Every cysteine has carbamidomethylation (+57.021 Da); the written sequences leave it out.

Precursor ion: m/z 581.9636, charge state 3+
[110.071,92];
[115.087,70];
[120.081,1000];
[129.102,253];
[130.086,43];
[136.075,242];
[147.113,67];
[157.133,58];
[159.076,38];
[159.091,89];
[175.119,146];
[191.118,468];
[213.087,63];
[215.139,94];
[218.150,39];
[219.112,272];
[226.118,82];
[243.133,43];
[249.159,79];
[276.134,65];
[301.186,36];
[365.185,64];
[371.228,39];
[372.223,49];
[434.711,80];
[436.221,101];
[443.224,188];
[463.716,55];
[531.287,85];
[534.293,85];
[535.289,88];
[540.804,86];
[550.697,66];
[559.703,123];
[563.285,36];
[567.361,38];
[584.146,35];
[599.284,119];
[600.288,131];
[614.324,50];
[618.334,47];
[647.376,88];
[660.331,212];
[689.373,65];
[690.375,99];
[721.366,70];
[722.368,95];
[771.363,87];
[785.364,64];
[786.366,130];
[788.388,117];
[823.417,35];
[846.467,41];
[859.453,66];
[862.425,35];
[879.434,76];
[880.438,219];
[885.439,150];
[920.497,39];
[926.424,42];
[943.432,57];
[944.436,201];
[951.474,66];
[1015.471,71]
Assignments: 136.075 imm Y, 175.119 y1, 249.159 a2, 371.228 KEL internal, 434.711 y7-NH3++, 443.224 y7++, 531.287 y4, 534.293 b4, 647.376 b5, 660.331 y5, 721.366 b12++, 771.363 y6-NH3, 788.388 y6, 859.453 b7, 885.439 y7
Match: LYKELPDPQES[+27.9949]IQR (prob. 85%) or anything else (prob. 15%)
Modifications: formylation on S11
Molecular formula: C77H122N20O26
Calculated mass: 1742.8839 Da
Precursor mass error: -8.6 ppm
Intensity explained: 25%
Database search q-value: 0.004
Source protein: Serotransferrin (TF, Q29443)
Location: 153-166
Taxon: Bos taurus
Precursor neutral mass: 1742.869 Da

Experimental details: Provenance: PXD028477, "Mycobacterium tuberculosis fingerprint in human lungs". Organisms in this study: Homo sapiens and Mycobacterium tuberculosis H37Rv. Experimental condition: material: exhaled breath condensate; extract: total protein, trypsin digest. Cleavage enzyme: trypsin. Instrument used: Q Exactive HF-X.